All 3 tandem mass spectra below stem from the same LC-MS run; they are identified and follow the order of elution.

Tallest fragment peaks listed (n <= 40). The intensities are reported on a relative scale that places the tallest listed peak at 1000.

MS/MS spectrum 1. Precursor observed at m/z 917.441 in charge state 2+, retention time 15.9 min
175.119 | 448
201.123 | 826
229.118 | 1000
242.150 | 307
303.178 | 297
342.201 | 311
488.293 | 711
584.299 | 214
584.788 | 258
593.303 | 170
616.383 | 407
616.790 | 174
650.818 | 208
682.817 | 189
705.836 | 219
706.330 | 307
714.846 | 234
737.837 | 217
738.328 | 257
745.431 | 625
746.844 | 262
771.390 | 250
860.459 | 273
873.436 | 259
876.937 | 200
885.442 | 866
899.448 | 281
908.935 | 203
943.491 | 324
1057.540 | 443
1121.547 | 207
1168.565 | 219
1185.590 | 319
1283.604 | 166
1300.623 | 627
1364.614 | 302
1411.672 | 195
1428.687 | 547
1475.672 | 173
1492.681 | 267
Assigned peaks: {"y1": 175.12, "y2": 303.18, "y4": 488.29, "y5": 616.38, "y6": 745.43, "y7": 860.46, "y9": 1121.55, "y11": 1364.61, "y11++": 682.82, "y12": 1492.68, "y12++": 746.84, "b2": 229.12, "b3": 342.20, "y8-CH4SO": 943.49, "y9-CH4SO": 1057.54, "y10-CH4SO": 1185.59, "y10-NH3++": 616.79, "y11-CH4SO": 1300.62, "y11-CH4SO++": 650.82, "y12-CH4SO": 1428.69, "y12-CH4SO++": 714.85, "y12-H2O++": 737.84, "y12-NH3++": 738.33, "a2": 201.12, "parent-CH4SO++": 885.44, "parent-NH3++": 908.94, "IQ internal": 242.15}
Possible identities:
1. DLIQDQNM(+15.99)DEKGKQR, probability 0.99
Elemental formula: C73H124N24O29S; Source protein: Pinin (PNN, Q9H307); Observed mass: 1832.867 Da; Stretches of unproven order: D1-L2, D5-Q6, N7-M8, G12-K13

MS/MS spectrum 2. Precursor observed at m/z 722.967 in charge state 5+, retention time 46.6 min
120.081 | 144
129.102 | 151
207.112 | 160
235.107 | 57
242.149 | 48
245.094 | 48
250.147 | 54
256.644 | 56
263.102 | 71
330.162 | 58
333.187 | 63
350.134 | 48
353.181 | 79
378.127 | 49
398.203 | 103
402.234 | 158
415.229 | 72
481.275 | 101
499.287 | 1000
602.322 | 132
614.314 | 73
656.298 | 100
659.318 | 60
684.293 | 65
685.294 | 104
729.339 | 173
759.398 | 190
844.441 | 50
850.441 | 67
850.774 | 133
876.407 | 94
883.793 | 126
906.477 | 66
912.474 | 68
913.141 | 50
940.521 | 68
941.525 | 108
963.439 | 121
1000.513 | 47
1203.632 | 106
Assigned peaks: {"y4": 402.23, "y5": 499.29, "y5++": 250.15, "y6": 614.31, "y7": 729.34, "y8": 876.41, "y9": 963.44, "b4": 415.23, "b5++": 256.64, "b6": 659.32, "b6++": 330.16, "b23+++": 850.44, "b25+++": 912.47, "y1-H2O": 129.10, "y5-H2O": 481.28, "b4-NH3": 398.20, "SF-CO internal": 207.11, "SF internal": 235.11, "PM(+15.99) internal": 245.09, "FD internal": 263.10, "SFD internal": 350.13, "PPSA internal": 353.18, "FDD internal": 378.13, "imm(F)": 120.08, "b23+++ isotope": 850.77}
Possible identities:
1. KTGQPM(+15.99)INLYTDRETGKLKGEATVSFDDPPSAK, probability 0.90
Elemental formula: C156H252N42O54S; Source protein: RNA-binding protein FUS (FUS, P35637); Observed mass: 3609.799 Da; Stretches of unproven order: K1-Q4, I7-T23, P30-K33

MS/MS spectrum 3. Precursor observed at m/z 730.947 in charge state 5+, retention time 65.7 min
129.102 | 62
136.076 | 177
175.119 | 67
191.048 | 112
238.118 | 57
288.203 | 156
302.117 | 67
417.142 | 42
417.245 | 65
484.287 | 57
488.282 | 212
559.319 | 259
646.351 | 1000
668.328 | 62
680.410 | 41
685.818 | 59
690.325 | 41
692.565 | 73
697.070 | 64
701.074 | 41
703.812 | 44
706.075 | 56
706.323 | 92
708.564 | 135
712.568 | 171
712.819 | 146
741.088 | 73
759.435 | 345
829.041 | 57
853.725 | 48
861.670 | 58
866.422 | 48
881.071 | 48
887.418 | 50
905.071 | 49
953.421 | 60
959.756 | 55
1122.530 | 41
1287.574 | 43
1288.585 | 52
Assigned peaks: {"y1": 175.12, "y2": 288.20, "y3": 417.25, "y4": 488.28, "y5": 559.32, "y6": 646.35, "y7": 759.44, "b1": 191.05, "b2-NH3": 302.12, "b3-NH3": 417.14, "imm(Y)": 136.08}
Possible identities:
1. (+43.01)-M(+15.99)KDTDSEEEIREAFRVFDKDGNGYISAAELR, probability 0.90
Elemental formula: C154H240N44O57S; Observed mass: 3649.699 Da; Stretches of unproven order: K2-Y24

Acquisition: In terms of species, the sample is from Homo sapiens. Cleaved with trypsin. Fragmentation: HCD.